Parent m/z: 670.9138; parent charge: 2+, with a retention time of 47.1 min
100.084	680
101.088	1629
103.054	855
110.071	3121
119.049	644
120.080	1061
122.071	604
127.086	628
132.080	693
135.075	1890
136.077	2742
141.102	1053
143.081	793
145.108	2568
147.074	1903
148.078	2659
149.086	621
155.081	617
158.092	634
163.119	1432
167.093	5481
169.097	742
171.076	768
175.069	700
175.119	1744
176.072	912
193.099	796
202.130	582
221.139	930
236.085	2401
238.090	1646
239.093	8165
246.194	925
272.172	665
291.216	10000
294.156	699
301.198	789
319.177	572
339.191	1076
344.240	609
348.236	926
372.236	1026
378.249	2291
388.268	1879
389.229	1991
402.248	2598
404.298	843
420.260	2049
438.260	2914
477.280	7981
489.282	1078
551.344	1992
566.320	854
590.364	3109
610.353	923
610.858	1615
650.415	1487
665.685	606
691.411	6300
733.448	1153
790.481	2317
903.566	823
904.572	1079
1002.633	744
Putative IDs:
- [+144.1021]-H[+57.0215]VLVTLGEK[+144.1021] (confidence 0.90)
Modified residues: an iTRAQ 4-plex tag on the N-terminus, carbamidomethylation on H1 and an iTRAQ 4-plex tag on K9; Formula: C55[13C]6H105N15[15N]2O16; Intensity explained: 43%; Protein: Myosin light polypeptide 6 (MYL6, P60660); Protein positions: 111-119; Precursor neutral mass: 1339.813 Da; Order not shown by the fragments: none
Annotated peaks:
| m/z | ion |
|---|---|
| 110.071 | H immonium |
| 145.108 | whole tag |
| 291.216 | y1 |
| 339.191 | b1 |
| 402.248 | y2-H2O |
| 420.260 | y2 |
| 438.260 | b2 |
| 477.280 | y3 |
| 551.344 | b3 |
| 590.364 | y4 |
| 650.415 | b4 |
| 691.411 | y5 |
| 733.448 | b5-H2O |
| 790.481 | y6 |
| 903.566 | y7 |
| 1002.633 | y8 |

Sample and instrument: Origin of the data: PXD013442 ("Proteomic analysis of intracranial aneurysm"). Source species: Homo sapiens. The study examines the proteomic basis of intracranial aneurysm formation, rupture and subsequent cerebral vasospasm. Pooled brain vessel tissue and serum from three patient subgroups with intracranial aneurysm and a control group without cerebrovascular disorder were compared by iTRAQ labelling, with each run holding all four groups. Sample conditions: material: brain vessel tissue; groups in itraq mix: control and three intracranial aneurysm subgroups (pooled). Proteolysis: trypsin. Acquired on LTQ Orbitrap with HCD.